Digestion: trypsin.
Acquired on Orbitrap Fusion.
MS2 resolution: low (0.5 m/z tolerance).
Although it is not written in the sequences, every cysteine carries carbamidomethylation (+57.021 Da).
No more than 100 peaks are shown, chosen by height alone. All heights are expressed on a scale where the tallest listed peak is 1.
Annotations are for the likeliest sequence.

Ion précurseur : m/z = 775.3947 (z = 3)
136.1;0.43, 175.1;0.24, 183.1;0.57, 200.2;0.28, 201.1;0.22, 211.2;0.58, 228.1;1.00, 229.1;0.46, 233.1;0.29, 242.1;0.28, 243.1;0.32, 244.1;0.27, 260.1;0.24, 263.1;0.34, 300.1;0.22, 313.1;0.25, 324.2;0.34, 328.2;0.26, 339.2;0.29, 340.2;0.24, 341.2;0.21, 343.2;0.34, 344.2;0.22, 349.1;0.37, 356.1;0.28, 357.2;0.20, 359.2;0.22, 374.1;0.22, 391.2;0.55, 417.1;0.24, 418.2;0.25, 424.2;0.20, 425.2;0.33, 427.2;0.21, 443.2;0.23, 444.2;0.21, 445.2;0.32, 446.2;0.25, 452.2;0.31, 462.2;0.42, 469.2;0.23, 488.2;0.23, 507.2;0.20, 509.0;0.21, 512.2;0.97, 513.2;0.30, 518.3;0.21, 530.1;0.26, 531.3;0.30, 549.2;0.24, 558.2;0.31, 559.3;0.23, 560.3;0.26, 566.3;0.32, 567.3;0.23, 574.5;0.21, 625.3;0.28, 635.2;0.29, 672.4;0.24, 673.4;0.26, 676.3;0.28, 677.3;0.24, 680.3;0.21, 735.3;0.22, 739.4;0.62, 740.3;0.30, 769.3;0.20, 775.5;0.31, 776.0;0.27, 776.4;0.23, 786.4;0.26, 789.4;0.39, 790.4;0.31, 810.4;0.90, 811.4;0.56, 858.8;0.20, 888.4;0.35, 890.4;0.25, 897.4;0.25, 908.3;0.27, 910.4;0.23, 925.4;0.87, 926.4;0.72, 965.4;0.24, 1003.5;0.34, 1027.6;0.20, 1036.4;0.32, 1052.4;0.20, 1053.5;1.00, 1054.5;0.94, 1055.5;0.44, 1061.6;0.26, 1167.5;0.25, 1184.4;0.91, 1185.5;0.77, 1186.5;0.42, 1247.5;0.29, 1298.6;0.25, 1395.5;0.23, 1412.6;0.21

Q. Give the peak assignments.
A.
mz,ion
228.1,b2
1053.5,y9
512.2,y4
1184.4,y10
810.4,y7
925.4,y8
1185.5,y10 isotope
739.4,y6
811.4,y7 isotope
391.2,b3
136.1,immonium Y
462.2,b4
425.2,y3
445.2,b4-NH3
513.2,y4 isotope
740.3,y6 isotope
625.3,y5
200.2,a2
313.1,y5++
1167.5,y10-NH3
175.1,y1
672.4,b6
374.1,b3-NH3
1027.6,b9
769.3,precursor-H2O+++

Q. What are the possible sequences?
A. INYAPILQNLMQDANISSYR [almost certain, 99%]

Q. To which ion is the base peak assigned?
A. What appears at m/z 228.1 is b2, namely the first 2 residues (IN), charge 1+.

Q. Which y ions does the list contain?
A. y1, y3, y4, y5, y6, y7, y8, y9 and y10.